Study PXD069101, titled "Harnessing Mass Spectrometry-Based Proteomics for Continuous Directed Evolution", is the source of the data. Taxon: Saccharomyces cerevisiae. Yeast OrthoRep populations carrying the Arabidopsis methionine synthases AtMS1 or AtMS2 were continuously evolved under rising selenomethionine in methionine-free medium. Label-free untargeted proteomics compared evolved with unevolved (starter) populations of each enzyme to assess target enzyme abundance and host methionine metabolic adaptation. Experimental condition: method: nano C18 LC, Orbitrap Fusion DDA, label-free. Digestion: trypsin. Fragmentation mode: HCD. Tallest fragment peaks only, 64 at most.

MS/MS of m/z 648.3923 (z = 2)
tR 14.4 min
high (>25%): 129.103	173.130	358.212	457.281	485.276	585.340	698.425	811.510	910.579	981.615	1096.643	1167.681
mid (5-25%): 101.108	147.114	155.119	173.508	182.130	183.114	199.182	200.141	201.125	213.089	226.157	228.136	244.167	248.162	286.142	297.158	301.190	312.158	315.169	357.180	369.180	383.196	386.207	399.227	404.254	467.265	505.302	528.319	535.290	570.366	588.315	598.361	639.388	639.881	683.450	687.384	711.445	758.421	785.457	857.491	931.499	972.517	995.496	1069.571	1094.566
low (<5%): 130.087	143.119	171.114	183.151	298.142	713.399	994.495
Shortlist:
  KADAVLLGAVGGPK: 99%
Modified residues: none
Chemical formula: C58H102N16O17
Calculated monoisotopic mass: 1294.7609 Da
Precursor error: +7.1 ppm
Share of listed intensity explained: 75%
Bond coverage: 13 of 13
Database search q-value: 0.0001
Protein: 3-isopropylmalate dehydrogenase (LEU2, P04173)
Residues: 68-81
Organism: Saccharomyces cerevisiae
Order taken from the database: none
Fragment ions:
101.11: a(1)
129.10: y(1)-H2O
130.09: y(1)-NH3
143.12: internal AV-CO
147.11: y(1)
171.11: internal AV
182.13: b(2)-H2O
183.11: b(2)-NH3
200.14: b(2)
226.16: y(2)-H2O
228.14: internal GAV
244.17: y(2)
286.14: internal DAV
297.16: b(3)-H2O
298.14: b(3)-NH3
301.19: y(3)
315.17: b(3)
357.18: internal ADAV
358.21: y(4)
369.18: b(4)-NH3
386.21: b(4)
399.23: internal DAVL
457.28: y(5)
467.27: b(5)-H2O
485.28: b(5)
528.32: y(6)
570.37: a(6)
585.34: y(7)
598.36: b(6)
639.39: prec-H2O^2
639.88: prec-NH3^2
683.45: a(7)
698.43: y(8)
711.45: b(7)
811.51: y(9)
910.58: y(10)
981.62: y(11)
1096.64: y(12)
1167.68: y(13)